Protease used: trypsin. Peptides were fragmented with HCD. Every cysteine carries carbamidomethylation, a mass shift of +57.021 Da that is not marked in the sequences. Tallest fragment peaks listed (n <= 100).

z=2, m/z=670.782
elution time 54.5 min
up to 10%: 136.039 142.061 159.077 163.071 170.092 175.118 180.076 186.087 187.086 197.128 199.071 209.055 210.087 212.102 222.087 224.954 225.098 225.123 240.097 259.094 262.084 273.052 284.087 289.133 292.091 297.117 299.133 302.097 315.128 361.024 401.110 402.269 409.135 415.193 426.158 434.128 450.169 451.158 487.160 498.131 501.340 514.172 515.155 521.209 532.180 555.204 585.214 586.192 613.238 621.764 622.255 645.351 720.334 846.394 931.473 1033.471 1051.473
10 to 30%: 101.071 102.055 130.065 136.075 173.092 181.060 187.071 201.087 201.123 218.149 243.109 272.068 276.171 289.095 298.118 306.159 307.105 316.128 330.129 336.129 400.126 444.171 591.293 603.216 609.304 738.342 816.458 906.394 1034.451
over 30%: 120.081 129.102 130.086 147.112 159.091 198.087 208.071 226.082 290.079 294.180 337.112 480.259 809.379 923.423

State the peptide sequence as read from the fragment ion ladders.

The precursor appears at m/z 670.782 with charge 2+; its neutral mass is 1339.549 Da.

y series, C-terminal end first, starting from the mass of water plus a proton (19.018):
y1 147.112: +128.094 = K
y2 294.180: +147.068 = F
y3 480.259: +186.079 = W
y4 609.304: +129.045 = E
y5 738.342: +129.038 = E
y6 809.379: +71.037 = A
y7 923.423: +114.044 = N
y8 1051.473: +128.050 = Q
How far from the last y ion to MH+? 289.08 = a gap that fits C(+57.02) + E (order open)

The b-ion series, read from the N-terminus, with a start of 1.007 (one proton):
b2 290.079: +289.072 = a gap that fits C(+57.02) + E (order open)
b4 532.180: +242.101 = a gap that fits N + Q (order open)
b5 603.216: +71.036 = A

Combined: <gap 289.072>QNAEEWFK. These steps give only the mass of each gap.

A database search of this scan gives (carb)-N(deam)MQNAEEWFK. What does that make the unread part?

289.072 = (carb)-N(deam)M (calculated 289.073)
Calculated mass 1339.550 Da; observed 1339.549 Da.

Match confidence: very strong, 98%
Peak assignments: 101.071 (imm. Q) | 102.055 (imm. E) | 120.081 (imm. F) | 129.102 (y1-H2O) | 130.086 (y1-NH3) | 147.112 (y1) | 159.091 (imm. W) | 173.092 (int. AE-CO) | 186.087 (int. NA) | 201.087 (int. AE) | 243.109 (int. QN) | 259.094 (int. EE) | 262.084 (a2) | 272.068 (b2-H2O) | 273.052 (b2-NH3) | 276.171 (y2-H2O) | 290.079 (b2) | 294.180 (y2) | 297.117 (int. NAE-H2O) | 298.118 (int. EW-H2O) | 315.128 (int. NAE) | 316.128 (int. EW) | 330.129 (int. AEE) | 400.126 (b3-H2O) | 401.110 (b3-NH3) | 444.171 (int. NAEE) | 480.259 (y3) | 514.172 (b4-H2O) | 515.155 (b4-NH3) | 532.180 (b4) | 586.192 (b5-NH3) | 591.293 (y4-H2O) | 603.216 (b5) | 609.304 (y4) | 720.334 (y5-H2O) | 738.342 (y5) | 809.379 (y6) | 906.394 (y7-NH3) | 923.423 (y7) | 1033.471 (y8-H2O) | 1034.451 (y8-NH3) | 1051.473 (y8)